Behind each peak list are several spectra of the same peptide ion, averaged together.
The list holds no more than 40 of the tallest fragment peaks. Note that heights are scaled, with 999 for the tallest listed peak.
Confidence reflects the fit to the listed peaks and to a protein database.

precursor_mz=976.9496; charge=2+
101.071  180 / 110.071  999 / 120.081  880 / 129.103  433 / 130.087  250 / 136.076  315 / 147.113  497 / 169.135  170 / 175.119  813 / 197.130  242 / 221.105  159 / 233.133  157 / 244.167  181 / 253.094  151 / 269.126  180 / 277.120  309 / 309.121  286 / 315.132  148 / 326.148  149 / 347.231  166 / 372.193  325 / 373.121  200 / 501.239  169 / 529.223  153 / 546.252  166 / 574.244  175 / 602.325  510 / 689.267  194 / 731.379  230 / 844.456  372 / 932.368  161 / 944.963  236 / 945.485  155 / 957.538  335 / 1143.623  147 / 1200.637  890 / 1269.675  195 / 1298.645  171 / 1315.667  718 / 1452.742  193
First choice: Q(-17.03)M(+15.99)NQHN(+0.98)GWLLEGQIER, almost certain, 99%
Theoretical neutral mass: 1951.8847 Da | Explained intensity: 58% | Protein: Flagella synthesis protein FlgN (flgN, P43533) | Protein positions: 88-103 | Organism: Escherichia coli | Stretches of unproven order: Q1-N3, G12-E15
Peak annotations: 110.071 -> imm H | 1200.637 -> y(10) | 175.119 -> y(1) | 1315.667 -> y(11) | 602.325 -> y(5) | 844.456 -> y(7) | 957.538 -> y(8) | 309.121 -> b(3)-CH4SO | 944.963 -> parent-CH4SO²⁺ | 731.379 -> y(6) | 373.121 -> b(3) | 689.267 -> b(6)-CH4SO | 1452.742 -> y(12) | 101.071 -> imm Q | 574.244 -> b(5)-CH4SO | 1298.645 -> y(11)-NH3 | 932.368 -> b(8)-CH4SO | 253.094 -> int HN(+0.98) | 315.132 -> int EGQ | 1143.623 -> y(9)

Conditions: Source organism: Escherichia coli. Method used for fragmentation: HCD.